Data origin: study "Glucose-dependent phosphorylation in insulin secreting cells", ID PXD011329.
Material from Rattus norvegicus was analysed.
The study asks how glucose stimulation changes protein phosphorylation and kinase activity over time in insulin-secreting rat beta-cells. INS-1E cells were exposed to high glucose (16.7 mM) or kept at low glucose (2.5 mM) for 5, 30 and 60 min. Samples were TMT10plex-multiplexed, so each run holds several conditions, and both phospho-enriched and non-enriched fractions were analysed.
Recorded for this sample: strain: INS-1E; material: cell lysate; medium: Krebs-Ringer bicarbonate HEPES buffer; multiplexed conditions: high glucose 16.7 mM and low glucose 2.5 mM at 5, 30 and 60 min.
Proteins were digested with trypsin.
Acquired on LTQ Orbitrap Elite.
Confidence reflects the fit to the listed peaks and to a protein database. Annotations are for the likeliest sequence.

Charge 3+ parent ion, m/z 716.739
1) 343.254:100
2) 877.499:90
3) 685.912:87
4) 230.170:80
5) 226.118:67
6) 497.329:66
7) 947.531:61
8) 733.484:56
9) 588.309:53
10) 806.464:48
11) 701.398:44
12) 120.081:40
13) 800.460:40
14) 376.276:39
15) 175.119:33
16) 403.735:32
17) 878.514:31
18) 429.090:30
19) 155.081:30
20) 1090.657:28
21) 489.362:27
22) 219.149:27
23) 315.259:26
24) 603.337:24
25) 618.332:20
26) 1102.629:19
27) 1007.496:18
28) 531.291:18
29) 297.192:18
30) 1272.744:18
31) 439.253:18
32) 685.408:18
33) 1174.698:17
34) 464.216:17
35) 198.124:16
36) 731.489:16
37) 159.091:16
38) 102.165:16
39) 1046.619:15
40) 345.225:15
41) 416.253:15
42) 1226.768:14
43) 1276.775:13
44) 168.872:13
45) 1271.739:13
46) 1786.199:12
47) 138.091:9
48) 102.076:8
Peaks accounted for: 175.119 = y1 | 345.225 = y3 | 531.291 = y5 | 588.309 = y6 | 701.398 = y7 | 800.460 = y8 | 947.531 = y9 | 343.254 = b1 | 497.329 = b3 | 806.464 = b6 | 877.499 = b7 | 315.259 = a1 | 155.081 = int. PG | 226.118 = int. APG | 464.216 = int. PGPPD | 120.081 = immonium F | 230.170 = tag ion
Best match: (+229.16)-LPGPPDAPGAVFVLGGEGLR [almost certain]
Elemental formula: C96[13C]4H159N24[15N]O27
Share of listed intensity explained: 54%
From protein: Chronophin (Pdxp, Q8VD52)
Organism: Rattus norvegicus
Order not fixed by the main ion series: P2-G3, P4-D6, P8-V11, G16-E17, G18-L19